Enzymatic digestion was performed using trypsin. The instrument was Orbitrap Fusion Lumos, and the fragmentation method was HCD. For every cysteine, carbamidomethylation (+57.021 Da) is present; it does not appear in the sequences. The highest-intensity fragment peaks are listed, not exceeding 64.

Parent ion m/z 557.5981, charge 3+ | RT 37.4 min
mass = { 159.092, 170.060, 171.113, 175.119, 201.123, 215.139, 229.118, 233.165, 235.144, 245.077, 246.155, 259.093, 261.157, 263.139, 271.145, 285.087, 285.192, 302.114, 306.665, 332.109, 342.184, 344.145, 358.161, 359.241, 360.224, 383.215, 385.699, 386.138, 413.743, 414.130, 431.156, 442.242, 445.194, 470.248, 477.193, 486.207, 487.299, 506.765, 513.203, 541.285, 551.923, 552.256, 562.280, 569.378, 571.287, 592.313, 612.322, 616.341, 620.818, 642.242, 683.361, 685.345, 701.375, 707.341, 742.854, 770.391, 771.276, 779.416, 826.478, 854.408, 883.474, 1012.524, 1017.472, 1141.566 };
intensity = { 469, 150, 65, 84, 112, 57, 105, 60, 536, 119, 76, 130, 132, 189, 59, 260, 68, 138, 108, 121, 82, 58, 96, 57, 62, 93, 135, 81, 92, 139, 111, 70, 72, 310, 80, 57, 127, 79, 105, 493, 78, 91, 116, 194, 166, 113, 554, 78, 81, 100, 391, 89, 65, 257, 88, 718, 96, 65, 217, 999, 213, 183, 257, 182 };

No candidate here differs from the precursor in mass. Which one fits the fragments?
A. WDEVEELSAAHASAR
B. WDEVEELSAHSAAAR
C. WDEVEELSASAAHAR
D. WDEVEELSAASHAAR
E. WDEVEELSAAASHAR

E

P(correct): 99%
Peaks accounted for:
175.119,y1
246.155,y2
383.215,y3
470.248,y4
541.285,y5
271.145,y5^2
612.322,y6
306.665,y6^2
683.361,y7
342.184,y7^2
770.391,y8
385.699,y8^2
883.474,y9
442.242,y9^2
1012.524,y10
506.765,y10^2
1141.566,y11
571.287,y11^2
620.818,y12^2
685.345,y13^2
742.854,y14^2
302.114,b2
431.156,b3
562.280,y11-H2O^2
551.923,p-NH3^3
201.123,int. LS
229.118,int. EV
245.077,int. DE
259.093,int. EE
344.145,int. DEV
358.161,int. EVE
159.092,immonium W
552.256,p-NH3^3 iso1